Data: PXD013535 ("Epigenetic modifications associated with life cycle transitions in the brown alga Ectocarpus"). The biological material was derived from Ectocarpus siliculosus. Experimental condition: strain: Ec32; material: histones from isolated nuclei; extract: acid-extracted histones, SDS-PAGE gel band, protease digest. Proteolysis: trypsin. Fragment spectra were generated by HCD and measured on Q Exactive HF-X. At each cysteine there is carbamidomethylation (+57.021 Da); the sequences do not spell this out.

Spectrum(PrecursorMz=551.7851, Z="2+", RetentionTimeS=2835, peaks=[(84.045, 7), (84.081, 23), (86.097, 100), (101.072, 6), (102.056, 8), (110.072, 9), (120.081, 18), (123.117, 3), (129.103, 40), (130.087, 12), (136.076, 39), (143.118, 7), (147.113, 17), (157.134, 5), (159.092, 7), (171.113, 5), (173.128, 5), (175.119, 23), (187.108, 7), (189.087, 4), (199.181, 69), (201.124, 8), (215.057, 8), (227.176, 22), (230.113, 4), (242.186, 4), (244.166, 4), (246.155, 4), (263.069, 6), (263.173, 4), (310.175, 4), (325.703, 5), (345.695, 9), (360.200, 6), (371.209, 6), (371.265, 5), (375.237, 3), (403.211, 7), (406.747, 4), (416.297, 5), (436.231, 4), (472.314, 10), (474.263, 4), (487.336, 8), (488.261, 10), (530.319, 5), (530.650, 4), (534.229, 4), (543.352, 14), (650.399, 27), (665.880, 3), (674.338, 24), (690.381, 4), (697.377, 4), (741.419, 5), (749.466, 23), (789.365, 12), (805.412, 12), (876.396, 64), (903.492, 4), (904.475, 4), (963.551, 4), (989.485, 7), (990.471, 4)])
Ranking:
  LLSDWQNAR - 0.99
Mods: none | Chemical formula: C48H75N15O15 | Calculated monoisotopic mass: 1101.5567 Da | Error: -1.0 ppm | Matched intensity: 47% | Bonds covered: 8 of 8 | Source protein: PhoD-like phosphatase metallophosphatase domain-containing protein (Esi_0166_0065, D7FMC9)
Identified fragments: {"y1": 175.119, "y2": 246.155, "y3": 360.200, "y4": 488.261, "y5": 674.338, "y6": 789.365, "y7": 876.396, "y8": 989.485, "b2": 227.176, "a2": 199.181, "internal LS-CO": 173.128, "internal LS": 201.124, "immonium Q-NH3": 84.045, "immonium L/I": 86.097, "immonium Q": 101.072, "immonium W": 159.092}